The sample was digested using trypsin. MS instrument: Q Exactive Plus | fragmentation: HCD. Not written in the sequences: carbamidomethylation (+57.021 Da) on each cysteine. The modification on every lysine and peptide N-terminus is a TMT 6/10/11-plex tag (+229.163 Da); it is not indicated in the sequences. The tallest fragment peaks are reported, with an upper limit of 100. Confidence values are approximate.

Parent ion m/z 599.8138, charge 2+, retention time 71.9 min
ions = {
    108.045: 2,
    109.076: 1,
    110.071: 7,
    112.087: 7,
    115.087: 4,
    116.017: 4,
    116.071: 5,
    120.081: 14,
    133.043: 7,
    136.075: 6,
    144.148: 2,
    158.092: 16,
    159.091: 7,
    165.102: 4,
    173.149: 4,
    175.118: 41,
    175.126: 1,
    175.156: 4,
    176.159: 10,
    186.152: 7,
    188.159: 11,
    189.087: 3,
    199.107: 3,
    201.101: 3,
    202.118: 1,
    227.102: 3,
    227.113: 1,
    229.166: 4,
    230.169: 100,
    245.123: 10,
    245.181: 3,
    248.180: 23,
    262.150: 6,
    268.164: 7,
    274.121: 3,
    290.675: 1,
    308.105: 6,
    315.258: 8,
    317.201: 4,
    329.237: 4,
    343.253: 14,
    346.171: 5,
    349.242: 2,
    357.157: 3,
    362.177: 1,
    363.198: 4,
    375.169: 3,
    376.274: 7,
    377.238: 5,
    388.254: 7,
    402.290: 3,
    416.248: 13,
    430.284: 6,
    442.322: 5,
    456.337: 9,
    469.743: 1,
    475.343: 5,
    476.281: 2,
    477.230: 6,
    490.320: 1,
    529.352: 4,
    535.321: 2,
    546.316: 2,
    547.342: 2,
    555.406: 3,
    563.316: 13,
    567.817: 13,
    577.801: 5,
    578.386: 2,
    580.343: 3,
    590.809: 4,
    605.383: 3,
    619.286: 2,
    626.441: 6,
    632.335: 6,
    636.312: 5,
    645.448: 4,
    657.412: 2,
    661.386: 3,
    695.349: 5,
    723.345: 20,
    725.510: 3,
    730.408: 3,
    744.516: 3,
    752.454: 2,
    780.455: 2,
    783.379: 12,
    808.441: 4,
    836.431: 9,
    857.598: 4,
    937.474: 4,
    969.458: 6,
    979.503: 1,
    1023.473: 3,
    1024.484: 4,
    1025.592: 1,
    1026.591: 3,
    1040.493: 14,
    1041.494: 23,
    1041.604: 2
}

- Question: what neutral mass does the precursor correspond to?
  A neutral mass of 1197.613 Da follows from (m/z − 1.00728) × 2.

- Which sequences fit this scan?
  1. WFCLTSR: very strong

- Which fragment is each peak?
  112.087  imm(R-NH3)
120.081  imm(F)
133.043  imm(C(cam))
158.092  y1-NH3
159.091  imm(W)
175.118  y1
230.169  tag ion
245.123  y2-NH3
262.150  y2
346.171  y3-NH3
357.157  CLT-H2O internal
363.198  y3
375.169  CLT internal
388.254  a1
416.248  b1
476.281  y4
535.321  a2
563.316  b2
590.809  precursor-H2O²⁺
619.286  y5-NH3
636.312  y5
695.349  a3
723.345  b3
783.379  y6
836.431  b4
937.474  b5

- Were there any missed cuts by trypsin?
  Zero.

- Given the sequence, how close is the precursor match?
  -3.1 ppm, based on a calculated m/z of 599.8157.